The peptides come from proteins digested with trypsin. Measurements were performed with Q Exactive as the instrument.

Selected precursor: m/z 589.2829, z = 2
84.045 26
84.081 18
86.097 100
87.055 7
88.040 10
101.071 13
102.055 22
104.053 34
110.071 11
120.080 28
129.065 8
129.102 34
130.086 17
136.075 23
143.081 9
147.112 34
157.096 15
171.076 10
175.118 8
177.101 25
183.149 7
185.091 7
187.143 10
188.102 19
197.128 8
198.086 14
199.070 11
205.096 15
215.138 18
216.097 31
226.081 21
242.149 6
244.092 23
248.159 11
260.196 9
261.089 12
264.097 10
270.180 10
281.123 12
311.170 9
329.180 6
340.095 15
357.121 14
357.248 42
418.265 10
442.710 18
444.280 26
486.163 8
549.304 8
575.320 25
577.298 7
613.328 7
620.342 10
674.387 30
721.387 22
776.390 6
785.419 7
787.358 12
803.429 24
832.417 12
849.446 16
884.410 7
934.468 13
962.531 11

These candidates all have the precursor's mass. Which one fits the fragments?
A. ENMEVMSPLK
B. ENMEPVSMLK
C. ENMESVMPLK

A. Matching b and y ions: 9 for A, 6 for B and 7 for C.

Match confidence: 0.99
Fragment ions: 84.045 [imm(E-H2O)] | 84.081 [imm(K-NH3)] | 86.097 [imm(L/I)] | 87.055 [imm(N)] | 102.055 [a1] | 104.053 [imm(M)] | 129.102 [y1-H2O] | 130.086 [y1-NH3] | 147.112 [y1] | 157.096 [internal-SP-CO] | 185.091 [internal-SP] | 216.097 [a2] | 226.081 [b2-H2O] | 244.092 [b2] | 260.196 [y2] | 261.089 [internal-ME] | 329.180 [y6-NH3++] | 357.121 [b3-H2O] | 357.248 [y3] | 444.280 [y4] | 486.163 [b4-H2O] | 575.320 [y5] | 674.387 [y6] | 785.419 [y7-H2O] | 803.429 [y7] | 934.468 [y8]
Looks chimeric with: NTLQTAMGLTK (2+), giving 248.159 [y2] | 418.265 [y4] | 549.304 [y5] | 620.342 [y6] | 721.387 [y7] | 849.446 [y8] | 962.531 [y9]